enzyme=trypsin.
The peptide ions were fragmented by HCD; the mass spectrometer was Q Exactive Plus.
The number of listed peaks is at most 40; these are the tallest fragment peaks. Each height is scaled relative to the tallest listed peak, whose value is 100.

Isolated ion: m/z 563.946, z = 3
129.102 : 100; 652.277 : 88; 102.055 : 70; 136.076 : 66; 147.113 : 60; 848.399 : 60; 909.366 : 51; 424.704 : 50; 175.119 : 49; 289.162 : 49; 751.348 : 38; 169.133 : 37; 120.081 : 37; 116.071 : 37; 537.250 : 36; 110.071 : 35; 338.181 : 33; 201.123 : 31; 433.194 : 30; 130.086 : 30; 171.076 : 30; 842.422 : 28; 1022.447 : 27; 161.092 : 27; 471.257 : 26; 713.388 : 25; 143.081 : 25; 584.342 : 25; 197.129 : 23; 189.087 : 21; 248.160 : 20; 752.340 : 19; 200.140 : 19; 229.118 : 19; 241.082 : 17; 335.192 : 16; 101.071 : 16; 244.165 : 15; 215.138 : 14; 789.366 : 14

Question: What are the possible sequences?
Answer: KNDILEEPVDSDSTK
Posterior probability: 99%

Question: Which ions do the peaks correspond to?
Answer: {"y1": 147.11, "y2": 248.16, "y3": 335.19, "y5": 537.25, "y6": 652.28, "y7": 751.35, "y8": 848.40, "y8++": 424.70, "b4": 471.26, "b5": 584.34, "b6": 713.39, "b7": 842.42, "y1-H2O": 129.10, "y1-NH3": 130.09, "y2-NH3++": 116.07, "y4-NH3": 433.19, "b3-NH3++": 171.08, "internal ST-CO": 161.09, "internal PV-CO": 169.13, "internal ST": 189.09, "internal PV": 197.13, "internal DI-CO": 201.12, "internal DI": 229.12, "immonium E": 102.06}

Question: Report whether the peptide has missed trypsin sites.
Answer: 1 found, after K1.

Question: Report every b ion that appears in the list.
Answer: b4, b5, b6 and b7.

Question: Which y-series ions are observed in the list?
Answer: y1, y2, y3, y5, y6, y7 and y8.